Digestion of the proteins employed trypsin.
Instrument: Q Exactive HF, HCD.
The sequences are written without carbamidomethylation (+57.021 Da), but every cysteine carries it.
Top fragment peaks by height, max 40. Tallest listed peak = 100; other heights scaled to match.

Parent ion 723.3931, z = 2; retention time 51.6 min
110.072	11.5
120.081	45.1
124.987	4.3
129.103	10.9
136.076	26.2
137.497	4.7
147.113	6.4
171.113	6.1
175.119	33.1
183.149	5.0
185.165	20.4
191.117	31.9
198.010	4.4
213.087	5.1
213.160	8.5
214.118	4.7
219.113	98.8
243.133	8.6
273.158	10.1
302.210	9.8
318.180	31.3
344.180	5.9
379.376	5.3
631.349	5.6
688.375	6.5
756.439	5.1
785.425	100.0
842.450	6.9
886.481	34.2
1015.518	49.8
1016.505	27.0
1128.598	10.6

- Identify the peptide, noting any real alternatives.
  FAVIETPGSGNVVR - firm

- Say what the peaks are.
  120.081 -> F immonium; 171.113 -> internal-AV; 175.119 -> y1; 185.165 -> internal-VI-CO; 191.117 -> a2; 213.160 -> internal-VI; 214.118 -> internal-NV; 219.113 -> b2; 243.133 -> internal-IE; 318.180 -> b3; 344.180 -> internal-IET; 631.349 -> y6; 688.375 -> y7; 785.425 -> y8; 886.481 -> y9; 1015.518 -> y10; 1128.598 -> y11

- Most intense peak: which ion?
  What appears at m/z 785.425 is y8, namely the last 8 residues (PGSGNVVR), charge 1+.

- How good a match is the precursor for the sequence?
  The m/z should be 723.3910 in theory, so the error is +2.9 ppm.

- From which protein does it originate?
  Uncharacterized protein (PTTT1_LOCUS37578, A0A8J9SBM9), residues 207 to 220.